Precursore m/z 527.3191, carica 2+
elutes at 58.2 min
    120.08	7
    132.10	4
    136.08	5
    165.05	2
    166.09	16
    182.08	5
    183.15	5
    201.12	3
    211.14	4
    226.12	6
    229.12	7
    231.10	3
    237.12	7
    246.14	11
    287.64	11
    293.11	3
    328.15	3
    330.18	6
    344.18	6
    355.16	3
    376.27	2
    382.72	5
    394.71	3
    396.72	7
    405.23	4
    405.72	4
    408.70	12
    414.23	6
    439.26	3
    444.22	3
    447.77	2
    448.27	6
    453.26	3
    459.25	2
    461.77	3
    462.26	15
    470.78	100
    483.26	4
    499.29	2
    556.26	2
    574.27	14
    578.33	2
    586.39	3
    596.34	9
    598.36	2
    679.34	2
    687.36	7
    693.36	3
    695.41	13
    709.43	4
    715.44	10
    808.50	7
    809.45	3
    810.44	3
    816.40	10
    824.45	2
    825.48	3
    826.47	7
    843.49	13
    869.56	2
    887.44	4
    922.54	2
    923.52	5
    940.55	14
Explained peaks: 132.10 (y1) | 246.14 (y2) | 586.39 (y5) | 715.44 (y6) | 843.49 (y7) | 940.55 (y8) | 470.78 (y8++) | 211.14 (b2) | 596.34 (b5) | 709.43 (b6) | 808.50 (b7) | 922.54 (b8) | 461.77 (b8++) | 229.12 (y2-NH3) | 825.48 (y7-H2O) | 826.47 (y7-NH3) | 923.52 (y8-NH3) | 462.26 (y8-NH3++) | 578.33 (b5-H2O) | 453.26 (b8-NH3++) | 183.15 (a2) | 226.12 (PQ internal) | 355.16 (PQE internal) | 483.26 (PQEK internal) | 499.29 (QEKI internal) | 695.41 (PQEKIV internal)
Top hit: IPQEKIVNL
Probability correct: 99%
Mods: none | Calculated monoisotopic mass: 1052.6230 Da | Precursor mass error: +0.6 ppm | Explained intensity: 57% | Bond coverage: 8 of 8 | Source protein: Cytochrome P450 1A2 (CYP1A2, P05177) | Location: 302-310 | Neutral mass: 1052.624 Da | Order taken from the database: none

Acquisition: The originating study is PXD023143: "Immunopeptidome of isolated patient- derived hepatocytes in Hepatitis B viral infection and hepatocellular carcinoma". The sample under study is from Homo sapiens. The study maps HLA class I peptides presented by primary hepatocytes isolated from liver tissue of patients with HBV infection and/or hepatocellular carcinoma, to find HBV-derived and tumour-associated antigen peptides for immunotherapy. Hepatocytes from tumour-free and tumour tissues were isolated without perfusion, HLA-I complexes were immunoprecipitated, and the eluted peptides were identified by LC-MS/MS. Sample conditions: extract: HLA-I bound peptides (immunoprecipitation). These peptides were analyzed without prior protease digestion. Spectra were acquired by HCD fragmentation; the instrument was Orbitrap Fusion Lumos.